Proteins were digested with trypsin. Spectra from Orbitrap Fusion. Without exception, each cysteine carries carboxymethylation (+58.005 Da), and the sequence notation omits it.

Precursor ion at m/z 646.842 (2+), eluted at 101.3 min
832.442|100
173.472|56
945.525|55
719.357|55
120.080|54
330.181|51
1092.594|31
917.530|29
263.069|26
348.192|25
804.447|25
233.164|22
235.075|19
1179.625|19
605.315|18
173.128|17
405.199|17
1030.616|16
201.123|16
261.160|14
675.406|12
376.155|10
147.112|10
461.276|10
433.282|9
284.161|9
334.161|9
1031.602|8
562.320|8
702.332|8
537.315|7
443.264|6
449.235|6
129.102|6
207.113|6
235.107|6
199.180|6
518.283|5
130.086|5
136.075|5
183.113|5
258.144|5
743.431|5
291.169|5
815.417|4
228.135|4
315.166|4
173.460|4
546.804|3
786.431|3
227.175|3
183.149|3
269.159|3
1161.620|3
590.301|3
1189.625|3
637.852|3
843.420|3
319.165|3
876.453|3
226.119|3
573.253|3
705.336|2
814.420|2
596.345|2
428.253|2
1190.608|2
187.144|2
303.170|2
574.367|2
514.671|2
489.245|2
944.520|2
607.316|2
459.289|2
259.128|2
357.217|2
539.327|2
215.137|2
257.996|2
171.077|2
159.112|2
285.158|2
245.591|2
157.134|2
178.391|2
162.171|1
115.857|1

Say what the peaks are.
y1-H2O 129.102; y1-NH3 130.086; y1 147.112; a2 235.075; b2 263.069; b3 376.155; y4 449.235; y5 562.320; y6 675.406; y7-H2O 786.431; y7 804.447; y8 917.530; y9 1030.616

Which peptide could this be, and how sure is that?
TCILEILNSTK, probability 99%

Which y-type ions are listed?
y1, y4, y5, y6, y7, y8 and y9.

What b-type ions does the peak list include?
b2 and b3.